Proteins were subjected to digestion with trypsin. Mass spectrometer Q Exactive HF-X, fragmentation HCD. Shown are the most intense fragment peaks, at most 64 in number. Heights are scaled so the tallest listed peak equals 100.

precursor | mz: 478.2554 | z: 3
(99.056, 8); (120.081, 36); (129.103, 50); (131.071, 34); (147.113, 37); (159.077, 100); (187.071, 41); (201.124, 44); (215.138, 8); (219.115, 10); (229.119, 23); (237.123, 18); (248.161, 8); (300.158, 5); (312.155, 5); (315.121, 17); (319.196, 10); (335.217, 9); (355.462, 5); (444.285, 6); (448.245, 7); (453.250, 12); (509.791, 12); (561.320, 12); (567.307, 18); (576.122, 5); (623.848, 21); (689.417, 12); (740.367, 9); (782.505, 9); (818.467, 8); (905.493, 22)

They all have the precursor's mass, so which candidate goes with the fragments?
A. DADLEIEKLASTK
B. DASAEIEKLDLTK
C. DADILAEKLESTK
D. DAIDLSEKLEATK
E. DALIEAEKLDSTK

(D)

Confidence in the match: 99%
Marked peaks: a2 (159.077); y1-H2O (129.103); LS internal (201.124); b2 (187.071); y1 (147.113); ID internal (229.119); y8 (905.493); y11 2+ (623.848); y10 2+ (567.307); y5 (561.320); y8 2+ (453.250); y9 2+ (509.791); y6 (689.417); y3 (319.196); y7 (818.467); y2 (248.161); y4 (448.245); b3 (300.158)